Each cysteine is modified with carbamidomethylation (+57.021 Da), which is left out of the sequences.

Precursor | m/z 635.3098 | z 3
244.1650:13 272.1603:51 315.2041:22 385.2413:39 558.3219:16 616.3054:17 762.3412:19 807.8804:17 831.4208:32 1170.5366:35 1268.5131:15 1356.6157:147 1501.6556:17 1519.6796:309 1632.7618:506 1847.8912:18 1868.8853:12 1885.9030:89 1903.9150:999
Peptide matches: {"GK[hydroxyisobutyryl]LYWSDHGTDSGVPAK": "about even"}
Neutral mass: 1902.908 Da
Assigned peaks:
244.1650 13 a2
272.1603 51 b2
315.2041 22 y3
385.2413 39 b3
558.3219 16 y6
616.3054 17 y16^3
762.3412 19 unassigned
807.8804 17 y15-H2O^2
831.4208 32 y9
1170.5366 35 y12
1268.5131 15 unassigned
1356.6157 147 y13
1501.6556 17 y14-H2O
1519.6796 309 y14
1632.7618 506 y15
1847.8912 18 unassigned
1868.8853 12 unassigned
1885.9030 89 unassigned
1903.9150 999 parent

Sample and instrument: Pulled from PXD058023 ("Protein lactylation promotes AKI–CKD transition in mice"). Biological source: Mus musculus. Sample conditions: material: kidney. The digestion used trypsin. MS/MS acquired on timsTOF Pro. These are deconvoluted peaks, so an ion of higher charge, the precursor included, can appear at its 1+ m/z.